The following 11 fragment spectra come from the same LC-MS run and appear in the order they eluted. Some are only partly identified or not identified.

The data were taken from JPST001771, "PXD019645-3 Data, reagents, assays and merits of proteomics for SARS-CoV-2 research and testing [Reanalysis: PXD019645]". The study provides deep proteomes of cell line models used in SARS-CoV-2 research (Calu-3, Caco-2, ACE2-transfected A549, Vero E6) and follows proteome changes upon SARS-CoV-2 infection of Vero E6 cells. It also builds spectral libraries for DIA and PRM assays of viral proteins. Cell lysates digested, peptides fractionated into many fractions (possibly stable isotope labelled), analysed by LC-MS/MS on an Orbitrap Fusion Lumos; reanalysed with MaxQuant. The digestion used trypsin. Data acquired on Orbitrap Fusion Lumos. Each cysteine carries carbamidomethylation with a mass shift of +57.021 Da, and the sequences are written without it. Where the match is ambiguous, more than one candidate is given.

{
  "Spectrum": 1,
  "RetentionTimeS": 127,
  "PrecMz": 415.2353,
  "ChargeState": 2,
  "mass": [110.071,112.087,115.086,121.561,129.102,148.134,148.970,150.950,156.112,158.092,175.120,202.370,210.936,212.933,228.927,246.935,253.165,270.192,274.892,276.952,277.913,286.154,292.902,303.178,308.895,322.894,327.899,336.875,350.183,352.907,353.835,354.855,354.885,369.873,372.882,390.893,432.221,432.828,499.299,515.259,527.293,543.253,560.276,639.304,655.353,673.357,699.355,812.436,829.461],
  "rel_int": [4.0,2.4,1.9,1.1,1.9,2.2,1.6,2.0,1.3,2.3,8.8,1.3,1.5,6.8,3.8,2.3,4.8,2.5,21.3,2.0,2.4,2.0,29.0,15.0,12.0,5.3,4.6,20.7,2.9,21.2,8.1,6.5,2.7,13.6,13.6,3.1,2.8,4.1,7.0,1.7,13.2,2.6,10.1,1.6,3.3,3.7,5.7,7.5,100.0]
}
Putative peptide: LRDAAQR [0.25] / RLQEGAR [0.20] / IREAGQR [0.10]
Different peptides fit this precursor.
Precursor neutral mass: 828.456 Da
Matched peaks, taking the likeliest candidate:
175.12 → y1 +R
303.18 → y2 +Q
560.28 → y5 +DAA
270.19 → b2 +LR
527.29 → b5 +DAA
655.35 → b6 +Q
158.09 → y1-17
286.15 → y2-17
543.25 → y5-17
699.36 → y6-17
350.18 → y6-17^2
253.17 → b2-17
499.30 → a5
829.46 → p
112.09 → imm R-17

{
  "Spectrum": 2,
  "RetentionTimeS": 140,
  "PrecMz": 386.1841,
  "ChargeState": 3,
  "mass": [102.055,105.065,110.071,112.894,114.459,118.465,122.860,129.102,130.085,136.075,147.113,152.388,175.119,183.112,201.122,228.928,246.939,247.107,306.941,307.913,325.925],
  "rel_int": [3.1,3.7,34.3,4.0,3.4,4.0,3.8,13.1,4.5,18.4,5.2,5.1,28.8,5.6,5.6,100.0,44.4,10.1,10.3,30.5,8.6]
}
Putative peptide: unassigned
Precursor neutral mass: 1155.530 Da

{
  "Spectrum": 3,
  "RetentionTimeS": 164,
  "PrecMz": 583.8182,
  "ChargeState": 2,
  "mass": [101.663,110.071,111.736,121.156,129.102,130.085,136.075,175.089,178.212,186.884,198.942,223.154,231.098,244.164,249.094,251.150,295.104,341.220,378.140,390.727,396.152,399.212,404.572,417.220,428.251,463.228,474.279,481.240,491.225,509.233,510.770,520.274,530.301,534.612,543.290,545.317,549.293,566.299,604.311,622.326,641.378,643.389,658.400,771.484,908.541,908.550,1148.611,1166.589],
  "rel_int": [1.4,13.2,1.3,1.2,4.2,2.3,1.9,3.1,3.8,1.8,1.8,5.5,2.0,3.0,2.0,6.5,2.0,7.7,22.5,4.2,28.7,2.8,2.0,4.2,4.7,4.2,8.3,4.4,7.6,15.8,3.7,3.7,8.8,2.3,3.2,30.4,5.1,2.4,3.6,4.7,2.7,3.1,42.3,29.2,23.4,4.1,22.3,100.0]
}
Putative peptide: not identified
Precursor neutral mass: 1165.622 Da

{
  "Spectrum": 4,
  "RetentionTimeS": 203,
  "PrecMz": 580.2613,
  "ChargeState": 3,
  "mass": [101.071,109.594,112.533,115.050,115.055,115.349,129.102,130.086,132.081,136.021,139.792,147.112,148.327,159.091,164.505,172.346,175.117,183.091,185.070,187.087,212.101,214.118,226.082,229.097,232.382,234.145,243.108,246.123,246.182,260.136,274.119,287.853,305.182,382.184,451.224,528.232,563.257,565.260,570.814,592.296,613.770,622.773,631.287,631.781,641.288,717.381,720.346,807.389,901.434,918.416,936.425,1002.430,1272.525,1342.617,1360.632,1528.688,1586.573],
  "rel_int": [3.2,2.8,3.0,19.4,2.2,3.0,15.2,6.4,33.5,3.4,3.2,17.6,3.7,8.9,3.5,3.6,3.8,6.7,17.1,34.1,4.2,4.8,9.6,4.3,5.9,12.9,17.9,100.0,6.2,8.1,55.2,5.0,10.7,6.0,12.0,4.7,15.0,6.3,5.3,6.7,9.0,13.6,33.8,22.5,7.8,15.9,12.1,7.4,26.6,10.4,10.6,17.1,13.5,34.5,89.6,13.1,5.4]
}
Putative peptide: not identified
Precursor neutral mass: 1737.762 Da

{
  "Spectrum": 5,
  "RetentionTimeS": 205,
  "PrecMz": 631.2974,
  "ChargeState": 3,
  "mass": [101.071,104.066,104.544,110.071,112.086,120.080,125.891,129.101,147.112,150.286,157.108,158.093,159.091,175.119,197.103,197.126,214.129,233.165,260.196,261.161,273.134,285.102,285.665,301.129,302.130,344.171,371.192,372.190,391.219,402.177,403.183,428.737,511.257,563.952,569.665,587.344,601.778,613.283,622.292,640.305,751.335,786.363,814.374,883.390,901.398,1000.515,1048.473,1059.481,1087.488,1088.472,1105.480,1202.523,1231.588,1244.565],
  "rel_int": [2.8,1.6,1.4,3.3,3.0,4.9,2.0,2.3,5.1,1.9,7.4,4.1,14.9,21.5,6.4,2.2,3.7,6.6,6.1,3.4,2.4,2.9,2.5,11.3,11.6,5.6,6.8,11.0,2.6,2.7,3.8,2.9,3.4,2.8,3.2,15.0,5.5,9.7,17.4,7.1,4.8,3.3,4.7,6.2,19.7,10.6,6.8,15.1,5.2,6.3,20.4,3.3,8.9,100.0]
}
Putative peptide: no reliable match
Precursor neutral mass: 1890.870 Da

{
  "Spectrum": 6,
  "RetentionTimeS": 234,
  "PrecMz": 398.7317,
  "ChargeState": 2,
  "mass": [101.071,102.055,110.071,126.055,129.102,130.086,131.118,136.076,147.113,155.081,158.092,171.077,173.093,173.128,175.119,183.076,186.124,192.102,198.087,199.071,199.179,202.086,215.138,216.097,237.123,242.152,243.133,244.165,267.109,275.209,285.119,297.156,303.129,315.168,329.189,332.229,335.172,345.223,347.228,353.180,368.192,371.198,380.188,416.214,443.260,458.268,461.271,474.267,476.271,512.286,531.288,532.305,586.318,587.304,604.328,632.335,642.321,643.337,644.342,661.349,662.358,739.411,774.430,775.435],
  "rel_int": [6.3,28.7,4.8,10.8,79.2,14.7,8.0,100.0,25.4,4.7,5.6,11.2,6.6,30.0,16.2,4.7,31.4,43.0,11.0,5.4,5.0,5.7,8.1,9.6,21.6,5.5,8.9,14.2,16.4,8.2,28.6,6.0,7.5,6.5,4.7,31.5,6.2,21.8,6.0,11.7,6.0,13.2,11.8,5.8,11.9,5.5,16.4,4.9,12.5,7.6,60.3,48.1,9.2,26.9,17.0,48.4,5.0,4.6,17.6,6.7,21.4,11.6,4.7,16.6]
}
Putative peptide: no peptide assigned
Precursor neutral mass: 795.449 Da

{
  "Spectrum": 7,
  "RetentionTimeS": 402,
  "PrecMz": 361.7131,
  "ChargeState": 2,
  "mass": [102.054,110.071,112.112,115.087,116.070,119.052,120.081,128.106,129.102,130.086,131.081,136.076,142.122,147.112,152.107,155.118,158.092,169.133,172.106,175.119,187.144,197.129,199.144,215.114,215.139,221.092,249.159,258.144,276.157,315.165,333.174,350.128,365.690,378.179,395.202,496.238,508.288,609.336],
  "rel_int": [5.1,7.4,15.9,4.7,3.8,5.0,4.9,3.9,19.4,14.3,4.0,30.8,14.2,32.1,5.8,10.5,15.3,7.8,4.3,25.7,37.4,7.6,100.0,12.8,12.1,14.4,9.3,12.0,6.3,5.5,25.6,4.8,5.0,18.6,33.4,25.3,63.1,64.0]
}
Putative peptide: none found
Precursor neutral mass: 721.412 Da

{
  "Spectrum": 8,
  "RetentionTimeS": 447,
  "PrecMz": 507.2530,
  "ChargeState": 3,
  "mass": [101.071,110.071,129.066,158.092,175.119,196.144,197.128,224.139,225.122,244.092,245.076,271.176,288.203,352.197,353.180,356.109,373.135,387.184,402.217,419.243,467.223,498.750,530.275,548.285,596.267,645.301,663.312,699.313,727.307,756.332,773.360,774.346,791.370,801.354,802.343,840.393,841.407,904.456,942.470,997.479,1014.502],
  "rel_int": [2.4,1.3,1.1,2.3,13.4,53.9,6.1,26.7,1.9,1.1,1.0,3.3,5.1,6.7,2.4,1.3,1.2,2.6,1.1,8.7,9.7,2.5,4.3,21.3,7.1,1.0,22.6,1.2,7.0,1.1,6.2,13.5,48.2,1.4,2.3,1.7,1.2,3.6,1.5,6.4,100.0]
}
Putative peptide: none found
Precursor neutral mass: 1518.737 Da

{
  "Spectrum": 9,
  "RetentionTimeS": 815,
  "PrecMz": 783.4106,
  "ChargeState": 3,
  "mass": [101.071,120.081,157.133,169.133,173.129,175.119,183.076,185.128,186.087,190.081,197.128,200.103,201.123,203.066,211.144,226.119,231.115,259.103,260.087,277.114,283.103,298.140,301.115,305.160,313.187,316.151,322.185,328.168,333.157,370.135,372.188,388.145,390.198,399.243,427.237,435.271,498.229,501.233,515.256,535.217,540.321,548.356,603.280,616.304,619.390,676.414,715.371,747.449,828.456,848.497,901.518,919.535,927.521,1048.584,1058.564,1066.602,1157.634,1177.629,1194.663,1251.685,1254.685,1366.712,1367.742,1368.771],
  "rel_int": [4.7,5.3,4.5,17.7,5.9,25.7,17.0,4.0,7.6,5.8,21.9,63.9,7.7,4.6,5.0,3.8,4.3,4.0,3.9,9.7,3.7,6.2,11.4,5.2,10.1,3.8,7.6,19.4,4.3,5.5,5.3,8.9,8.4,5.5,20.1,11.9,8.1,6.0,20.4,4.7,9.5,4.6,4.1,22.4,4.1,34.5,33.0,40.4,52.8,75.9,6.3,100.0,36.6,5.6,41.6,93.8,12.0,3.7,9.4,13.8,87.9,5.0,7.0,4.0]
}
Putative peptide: unidentified
Precursor neutral mass: 2347.210 Da

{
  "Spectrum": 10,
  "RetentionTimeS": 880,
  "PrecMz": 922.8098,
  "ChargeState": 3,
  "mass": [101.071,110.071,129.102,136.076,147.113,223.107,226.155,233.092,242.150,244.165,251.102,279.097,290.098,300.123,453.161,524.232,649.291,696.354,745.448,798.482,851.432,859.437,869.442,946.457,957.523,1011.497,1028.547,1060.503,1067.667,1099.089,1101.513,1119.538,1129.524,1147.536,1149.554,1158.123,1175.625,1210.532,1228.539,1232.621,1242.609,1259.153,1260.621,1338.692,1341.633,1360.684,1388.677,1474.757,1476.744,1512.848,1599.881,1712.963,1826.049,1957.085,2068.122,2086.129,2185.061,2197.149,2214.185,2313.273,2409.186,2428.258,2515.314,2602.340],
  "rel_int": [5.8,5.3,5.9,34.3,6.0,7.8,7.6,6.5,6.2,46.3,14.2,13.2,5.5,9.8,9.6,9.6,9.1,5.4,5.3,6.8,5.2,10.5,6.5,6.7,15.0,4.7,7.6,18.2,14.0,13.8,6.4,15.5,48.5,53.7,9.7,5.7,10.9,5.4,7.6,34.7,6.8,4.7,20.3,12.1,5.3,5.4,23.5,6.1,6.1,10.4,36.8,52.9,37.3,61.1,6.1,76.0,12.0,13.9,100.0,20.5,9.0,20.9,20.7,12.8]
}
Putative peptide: unknown
Precursor neutral mass: 2765.408 Da

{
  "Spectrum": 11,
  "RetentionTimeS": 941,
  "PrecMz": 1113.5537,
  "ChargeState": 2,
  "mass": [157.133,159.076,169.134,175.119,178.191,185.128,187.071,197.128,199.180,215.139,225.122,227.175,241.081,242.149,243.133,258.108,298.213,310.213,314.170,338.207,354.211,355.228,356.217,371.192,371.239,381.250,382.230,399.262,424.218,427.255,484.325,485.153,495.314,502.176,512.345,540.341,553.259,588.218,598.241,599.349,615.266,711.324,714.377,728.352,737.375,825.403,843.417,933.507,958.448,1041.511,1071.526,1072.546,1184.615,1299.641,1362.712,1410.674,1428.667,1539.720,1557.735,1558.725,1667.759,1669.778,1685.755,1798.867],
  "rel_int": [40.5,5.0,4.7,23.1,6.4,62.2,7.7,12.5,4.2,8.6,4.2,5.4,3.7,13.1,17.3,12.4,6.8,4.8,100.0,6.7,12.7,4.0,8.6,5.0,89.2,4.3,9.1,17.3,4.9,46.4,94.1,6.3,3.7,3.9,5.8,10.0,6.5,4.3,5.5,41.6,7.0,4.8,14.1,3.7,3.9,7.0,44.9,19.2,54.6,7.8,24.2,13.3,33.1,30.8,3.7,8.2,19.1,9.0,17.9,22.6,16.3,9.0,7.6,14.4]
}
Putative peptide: no confident match
Precursor neutral mass: 2225.093 Da